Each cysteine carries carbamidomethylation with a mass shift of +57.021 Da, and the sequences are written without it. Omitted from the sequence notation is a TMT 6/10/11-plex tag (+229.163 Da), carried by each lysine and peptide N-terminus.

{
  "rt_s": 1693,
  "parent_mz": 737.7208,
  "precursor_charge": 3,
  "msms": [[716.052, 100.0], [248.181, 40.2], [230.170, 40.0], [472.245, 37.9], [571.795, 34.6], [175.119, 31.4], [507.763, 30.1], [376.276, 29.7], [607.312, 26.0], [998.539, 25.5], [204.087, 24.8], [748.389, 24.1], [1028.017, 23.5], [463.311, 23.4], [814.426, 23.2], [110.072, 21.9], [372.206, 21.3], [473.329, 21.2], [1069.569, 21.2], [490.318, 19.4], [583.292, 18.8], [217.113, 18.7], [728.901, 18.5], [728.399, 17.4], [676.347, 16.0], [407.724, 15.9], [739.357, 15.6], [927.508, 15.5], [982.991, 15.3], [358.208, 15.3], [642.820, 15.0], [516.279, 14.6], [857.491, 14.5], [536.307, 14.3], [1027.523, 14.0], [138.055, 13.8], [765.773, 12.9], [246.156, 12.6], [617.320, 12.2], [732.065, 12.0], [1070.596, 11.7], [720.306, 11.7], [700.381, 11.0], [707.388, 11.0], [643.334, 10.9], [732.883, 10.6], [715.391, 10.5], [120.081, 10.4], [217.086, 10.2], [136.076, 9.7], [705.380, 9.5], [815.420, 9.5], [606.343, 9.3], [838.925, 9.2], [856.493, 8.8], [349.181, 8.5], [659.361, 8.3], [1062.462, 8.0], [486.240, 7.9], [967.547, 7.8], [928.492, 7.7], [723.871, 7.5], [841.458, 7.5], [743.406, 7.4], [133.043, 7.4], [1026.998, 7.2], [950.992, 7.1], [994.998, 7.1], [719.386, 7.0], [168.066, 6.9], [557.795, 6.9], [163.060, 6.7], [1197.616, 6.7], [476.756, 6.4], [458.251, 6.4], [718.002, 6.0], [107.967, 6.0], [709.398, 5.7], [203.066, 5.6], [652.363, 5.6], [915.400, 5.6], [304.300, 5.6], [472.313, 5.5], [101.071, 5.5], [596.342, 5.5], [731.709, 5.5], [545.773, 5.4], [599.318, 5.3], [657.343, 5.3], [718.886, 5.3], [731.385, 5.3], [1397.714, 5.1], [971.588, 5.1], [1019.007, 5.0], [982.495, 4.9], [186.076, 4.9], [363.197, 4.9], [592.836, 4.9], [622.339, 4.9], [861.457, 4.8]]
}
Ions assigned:
mz,ion
175.119,y1 +R
349.181,y3 +SS
486.240,y4 +H
599.318,y5 +L
700.381,y6 +T
927.508,y8 +IN
998.539,y9 +A
1069.569,y10 +A
1197.616,y11 +Q
606.343,b3 +FQT
743.406,b4 +H
372.206,b4(2+)
814.426,b5 +A
407.724,b5(2+)
472.245,b6(2+) +E
507.763,b7(2+) +A
571.795,b8(2+) +Q
607.312,b9(2+) +A
642.820,b10(2+) +A
1397.714,b11 +I
1019.007,b17(2+)
363.197,b4-H2O(2+)
731.709,precursor-H2O(3+)
101.071,immonium Q
110.072,immonium H
120.081,immonium F
230.170,intact tag
Sequence: FQTHAEAQAAINTLHSSR
Probability correct: 99%
PTMs: only the fixed ones | Elemental formula: C92[13C]4H152N29[15N]O30 | Error: +0.5 ppm | Share of listed intensity explained: 33% | Neutral mass: 2210.141 Da

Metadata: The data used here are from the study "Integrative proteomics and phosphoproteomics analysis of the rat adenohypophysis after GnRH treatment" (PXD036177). Organism of origin: Rattus norvegicus. The sample: material: adenohypophysis; multiplexed conditions: negative control and GnRH (gonadorelin) treated. The sample was digested using trypsin. The mass spectrometer used was Q Exactive HF, with HCD as the fragmentation method.